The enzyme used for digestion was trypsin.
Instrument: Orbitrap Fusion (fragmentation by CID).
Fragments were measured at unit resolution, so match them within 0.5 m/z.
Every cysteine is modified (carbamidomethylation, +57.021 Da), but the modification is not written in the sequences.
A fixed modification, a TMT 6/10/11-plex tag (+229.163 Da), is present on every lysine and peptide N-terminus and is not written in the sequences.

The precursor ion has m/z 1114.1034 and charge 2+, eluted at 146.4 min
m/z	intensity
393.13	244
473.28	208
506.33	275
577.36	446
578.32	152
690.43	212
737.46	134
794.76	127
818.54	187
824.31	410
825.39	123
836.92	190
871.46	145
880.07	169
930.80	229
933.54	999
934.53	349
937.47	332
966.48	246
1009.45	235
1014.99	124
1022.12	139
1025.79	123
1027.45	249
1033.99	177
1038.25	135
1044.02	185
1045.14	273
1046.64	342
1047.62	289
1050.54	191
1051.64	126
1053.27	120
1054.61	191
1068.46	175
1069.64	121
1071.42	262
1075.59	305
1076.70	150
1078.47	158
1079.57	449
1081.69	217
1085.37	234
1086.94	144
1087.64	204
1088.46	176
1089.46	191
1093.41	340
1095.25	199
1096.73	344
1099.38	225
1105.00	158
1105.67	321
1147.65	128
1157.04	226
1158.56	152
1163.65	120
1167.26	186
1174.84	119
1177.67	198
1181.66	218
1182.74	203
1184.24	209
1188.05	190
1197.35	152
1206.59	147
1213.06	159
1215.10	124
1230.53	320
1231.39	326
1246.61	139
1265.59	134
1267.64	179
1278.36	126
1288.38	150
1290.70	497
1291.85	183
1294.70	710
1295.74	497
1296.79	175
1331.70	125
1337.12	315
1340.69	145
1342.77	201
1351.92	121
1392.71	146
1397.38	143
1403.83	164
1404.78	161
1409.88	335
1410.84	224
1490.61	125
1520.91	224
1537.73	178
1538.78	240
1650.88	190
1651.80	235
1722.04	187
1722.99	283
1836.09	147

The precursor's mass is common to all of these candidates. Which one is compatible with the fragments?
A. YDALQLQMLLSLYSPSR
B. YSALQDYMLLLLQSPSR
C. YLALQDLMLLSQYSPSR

C, i.e. YLALQDLMLLSQYSPSR. In terms of matched b and y ions, the counts are 4 for A, 1 for B and 21 for C.

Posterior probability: 0.99
Ions assigned: b1 at 393.13; b2 at 506.33; b3 at 577.36; b3 13C at 578.32; b4 at 690.43; y6 at 737.46; b5 at 818.54; y7 at 824.31; y7 13C at 825.39; b6 at 933.54; b6 13C at 934.53; y8 at 937.47; b7 at 1046.64; b7 13C at 1047.62; y9 at 1050.54; y9 13C at 1051.64; precursor-H2O²⁺ at 1105.00; y10-H2O at 1163.65; b8 at 1177.67; y10 at 1181.66; y10 13C at 1182.74; b9 at 1290.70; b9 13C at 1291.85; y11 at 1294.70; y11 13C at 1295.74; y12-NH3 at 1392.71; b10 at 1403.83; b10 13C at 1404.78; y12 at 1409.88; y12 13C at 1410.84; y13 at 1537.73; y14 at 1650.88; y14 13C at 1651.80; y15 at 1722.04